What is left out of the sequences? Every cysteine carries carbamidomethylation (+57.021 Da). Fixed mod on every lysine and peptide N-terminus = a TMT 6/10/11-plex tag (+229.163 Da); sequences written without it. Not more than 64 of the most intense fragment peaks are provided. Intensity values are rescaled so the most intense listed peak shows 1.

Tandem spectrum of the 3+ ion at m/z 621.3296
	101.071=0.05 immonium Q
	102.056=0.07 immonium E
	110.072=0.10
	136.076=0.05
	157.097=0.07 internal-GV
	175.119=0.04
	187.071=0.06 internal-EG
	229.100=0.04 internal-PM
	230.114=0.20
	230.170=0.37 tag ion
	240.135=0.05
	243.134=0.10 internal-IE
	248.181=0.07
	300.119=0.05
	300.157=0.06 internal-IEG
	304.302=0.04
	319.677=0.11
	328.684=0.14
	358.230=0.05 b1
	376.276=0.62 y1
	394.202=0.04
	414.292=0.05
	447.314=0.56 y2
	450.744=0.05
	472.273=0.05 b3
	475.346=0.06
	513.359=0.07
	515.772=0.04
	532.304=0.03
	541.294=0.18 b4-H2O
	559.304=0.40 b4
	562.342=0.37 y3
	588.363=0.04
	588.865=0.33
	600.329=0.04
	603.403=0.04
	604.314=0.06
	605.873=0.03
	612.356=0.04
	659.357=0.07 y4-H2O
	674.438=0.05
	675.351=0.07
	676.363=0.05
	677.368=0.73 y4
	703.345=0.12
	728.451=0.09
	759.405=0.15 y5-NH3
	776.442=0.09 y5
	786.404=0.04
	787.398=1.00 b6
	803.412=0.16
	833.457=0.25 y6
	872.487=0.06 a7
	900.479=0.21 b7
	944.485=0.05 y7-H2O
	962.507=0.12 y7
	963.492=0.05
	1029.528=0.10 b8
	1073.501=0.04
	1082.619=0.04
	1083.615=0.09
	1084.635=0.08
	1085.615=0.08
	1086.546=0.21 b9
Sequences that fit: {"QGGSPMIEGVDDAK": 0.99}
Precursor mass error: +0.7 ppm
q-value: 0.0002
Source protein: Unconventional myosin-Va (Myo5a, Q9QYF3)
Stretches of unproven order: P5-M6
Probable co-eluting peptide: ESQEPSDALAQVK [z=3] - y2 (475.35), y3 (603.40), y4 (674.44), b4 (703.35), b8 (1073.50)

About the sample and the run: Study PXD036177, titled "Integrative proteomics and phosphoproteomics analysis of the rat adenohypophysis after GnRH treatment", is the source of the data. Species of origin: Rattus norvegicus. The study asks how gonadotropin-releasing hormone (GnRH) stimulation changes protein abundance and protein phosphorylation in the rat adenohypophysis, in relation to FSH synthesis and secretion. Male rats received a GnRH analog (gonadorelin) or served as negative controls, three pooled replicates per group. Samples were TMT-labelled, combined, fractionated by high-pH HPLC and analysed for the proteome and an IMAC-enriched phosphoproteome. Experimental condition: material: adenohypophysis; multiplexed conditions: negative control and GnRH (gonadorelin) treated. Proteolysis: trypsin. Instrument = Q Exactive HF; fragmentation = HCD.